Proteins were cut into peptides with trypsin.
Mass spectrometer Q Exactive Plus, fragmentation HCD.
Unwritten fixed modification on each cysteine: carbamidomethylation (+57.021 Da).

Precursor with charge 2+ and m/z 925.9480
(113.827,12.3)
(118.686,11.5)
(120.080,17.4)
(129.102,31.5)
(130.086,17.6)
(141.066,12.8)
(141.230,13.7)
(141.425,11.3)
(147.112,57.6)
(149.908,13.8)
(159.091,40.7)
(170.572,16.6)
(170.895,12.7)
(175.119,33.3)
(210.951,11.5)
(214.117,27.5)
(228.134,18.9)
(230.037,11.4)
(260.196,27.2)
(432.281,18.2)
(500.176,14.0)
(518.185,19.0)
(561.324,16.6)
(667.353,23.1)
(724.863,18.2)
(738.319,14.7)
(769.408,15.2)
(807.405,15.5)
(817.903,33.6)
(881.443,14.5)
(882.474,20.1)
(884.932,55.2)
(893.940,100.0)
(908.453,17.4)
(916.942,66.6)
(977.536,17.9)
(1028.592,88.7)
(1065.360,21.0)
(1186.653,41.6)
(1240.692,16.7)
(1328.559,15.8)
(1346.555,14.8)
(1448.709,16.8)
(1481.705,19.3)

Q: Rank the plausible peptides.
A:
1. ESWDM[Oxidation]SAPEKIETAIK [very strong]

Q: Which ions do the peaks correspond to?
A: 147.112: y(1); 260.196: y(2); 432.281: y(4); 561.324: y(5); 1028.592: y(9); 1186.653: y(11); 667.353: y(12)^2+; 1448.709: y(13); 724.863: y(13)^2+; 817.903: y(14)^2+; 518.185: b(4); 129.102: y(1)-H2O; 130.086: y(1)-NH3; 500.176: b(4)-H2O; 893.940: precursor-CH4SO^2+; 916.942: precursor-H2O^2+; 159.091: imm(W)

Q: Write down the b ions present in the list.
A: b4.

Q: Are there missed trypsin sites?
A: missed=1; after K10.

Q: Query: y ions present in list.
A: y1, y2, y4, y5, y9, y11, y12, y13 and y14.

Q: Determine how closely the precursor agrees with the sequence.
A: Expected m/z 925.9457; deviation +2.5 ppm.